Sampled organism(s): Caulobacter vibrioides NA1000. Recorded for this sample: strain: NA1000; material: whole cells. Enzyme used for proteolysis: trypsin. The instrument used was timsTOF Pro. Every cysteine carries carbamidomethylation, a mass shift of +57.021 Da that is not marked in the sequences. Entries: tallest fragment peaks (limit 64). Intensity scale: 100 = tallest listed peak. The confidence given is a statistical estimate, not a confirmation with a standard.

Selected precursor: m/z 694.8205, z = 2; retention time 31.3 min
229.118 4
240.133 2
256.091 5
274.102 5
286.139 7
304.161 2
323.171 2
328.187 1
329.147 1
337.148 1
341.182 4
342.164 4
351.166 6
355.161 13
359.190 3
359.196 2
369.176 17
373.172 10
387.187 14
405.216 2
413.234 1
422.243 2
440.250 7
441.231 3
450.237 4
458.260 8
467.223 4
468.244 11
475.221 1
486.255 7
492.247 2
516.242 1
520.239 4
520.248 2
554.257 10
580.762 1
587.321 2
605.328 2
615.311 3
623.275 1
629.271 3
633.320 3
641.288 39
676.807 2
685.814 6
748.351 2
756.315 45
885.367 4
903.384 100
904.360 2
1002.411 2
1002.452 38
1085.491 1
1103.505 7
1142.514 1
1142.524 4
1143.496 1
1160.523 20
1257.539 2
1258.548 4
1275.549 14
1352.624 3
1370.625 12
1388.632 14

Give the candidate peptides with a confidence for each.
IDGTVFDSSYER
Estimated confidence: 0.99
Runners-up: n/a

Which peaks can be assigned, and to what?
304.161 y2+, 467.223 y3+, 554.257 y4+, 641.288 y5+, 756.315 y6+, 903.384 y7+, 1002.452 y8+, 1103.505 y9+, 1160.523 y10+, 580.762 y10++, 1275.549 y11+, 229.118 b2+, 286.139 b3+, 387.187 b4+, 486.255 b5+, 633.320 b6+, 748.351 b7+, 623.275 y5-H2O+, 885.367 y7-H2O+, 1142.514 y10-H2O+, 1143.496 y10-NH3+, 1257.539 y11-H2O+, 629.271 y11-H2O++, 369.176 b4-H2O+, 468.244 b5-H2O+, 615.311 b6-H2O+, 359.190 a4+, 458.260 a5+, 605.328 a6+, 685.814 parent-H2O++, 1388.632 parent+, 256.091 int(DGT-H2O), 274.102 int(DGT), 373.172 int(DGTV), 405.216 int(GTVF)